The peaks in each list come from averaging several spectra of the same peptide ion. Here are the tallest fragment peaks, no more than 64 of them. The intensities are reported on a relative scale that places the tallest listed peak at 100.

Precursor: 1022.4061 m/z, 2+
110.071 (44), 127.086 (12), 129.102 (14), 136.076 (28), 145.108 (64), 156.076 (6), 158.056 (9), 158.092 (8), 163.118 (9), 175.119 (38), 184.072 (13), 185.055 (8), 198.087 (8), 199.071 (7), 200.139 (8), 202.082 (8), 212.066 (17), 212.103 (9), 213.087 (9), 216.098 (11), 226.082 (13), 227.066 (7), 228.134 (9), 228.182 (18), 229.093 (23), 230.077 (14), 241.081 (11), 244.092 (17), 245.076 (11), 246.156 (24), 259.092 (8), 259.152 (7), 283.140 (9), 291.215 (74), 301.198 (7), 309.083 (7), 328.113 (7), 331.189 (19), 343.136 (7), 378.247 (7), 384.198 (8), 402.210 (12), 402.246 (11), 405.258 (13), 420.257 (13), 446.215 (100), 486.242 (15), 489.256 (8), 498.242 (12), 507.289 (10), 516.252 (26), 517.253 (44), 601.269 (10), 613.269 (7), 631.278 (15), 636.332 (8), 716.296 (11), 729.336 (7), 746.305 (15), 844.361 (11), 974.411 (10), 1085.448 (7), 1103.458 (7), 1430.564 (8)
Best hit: (+144.10)-WDAPDDELDNDNS(+79.97)SAR (confidence 70%); (+144.10)-WDAPDDELDNDNSS(+79.97)AR (confidence 30%)
The doubt is over which residue is modified.
Fragment assignments, taking the likeliest candidate: 145.108 is whole tag; 158.092 is y1-NH3; 175.119 is y1; 246.156 is y2; 328.113 is int PDD; 331.189 is b1; 402.210 is y4-H3PO4; 446.215 is b2; 489.256 is a3; 516.252 is y5-H3PO4; 517.253 is b3; 631.278 is y6-H3PO4; 729.336 is b5; 844.361 is b6

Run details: The sample material stems from Plasmodium falciparum. Ions fragmented via HCD.